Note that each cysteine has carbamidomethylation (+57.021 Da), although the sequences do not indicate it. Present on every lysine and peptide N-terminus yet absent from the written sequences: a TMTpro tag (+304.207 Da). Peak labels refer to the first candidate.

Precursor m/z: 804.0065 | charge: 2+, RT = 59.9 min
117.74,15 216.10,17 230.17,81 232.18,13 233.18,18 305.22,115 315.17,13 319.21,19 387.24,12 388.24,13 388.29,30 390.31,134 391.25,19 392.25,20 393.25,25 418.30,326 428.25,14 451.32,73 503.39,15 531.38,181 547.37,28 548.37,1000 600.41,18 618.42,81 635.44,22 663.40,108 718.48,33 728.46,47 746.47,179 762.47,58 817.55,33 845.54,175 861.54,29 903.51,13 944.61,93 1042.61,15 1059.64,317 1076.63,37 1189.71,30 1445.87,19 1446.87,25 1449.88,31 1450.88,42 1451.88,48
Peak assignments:
  451.32 y1 +K
  548.37 y2 +P
  663.40 y3 +D
  762.47 y4 +V
  861.54 y5 +V
  1076.63 y7 +SQ
  1189.71 y8 +I
  418.30 b1 +I
  531.38 b2 +I
  618.42 b3 +S
  746.47 b4 +Q
  845.54 b5 +V
  944.61 b6 +V
  1059.64 b7 +D
  600.41 b3-H2O
  728.46 b4-H2O
  1042.61 b7-NH3
  390.31 a1
  503.39 a2
  718.48 a4
  817.55 a5
  216.10 internal-SQ
  315.17 internal-SQV
  428.25 internal-ISQV
  305.22 intact tag
First choice: IISQVVDPK
P(correct): 0.99
PTMs: only the fixed ones | Elemental formula: C61[13C]14H129N13[15N]4O20 | Calculated mass: 1605.9951 Da | Share of listed intensity explained: 86% | Bond coverage: 8 of 8 | Precursor neutral mass: 1605.998 Da

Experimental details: Organism of origin: Homo sapiens. Sample details: material: cells. Peptides were produced with trypsin as the protease. Tandem mass spectra were obtained by HCD.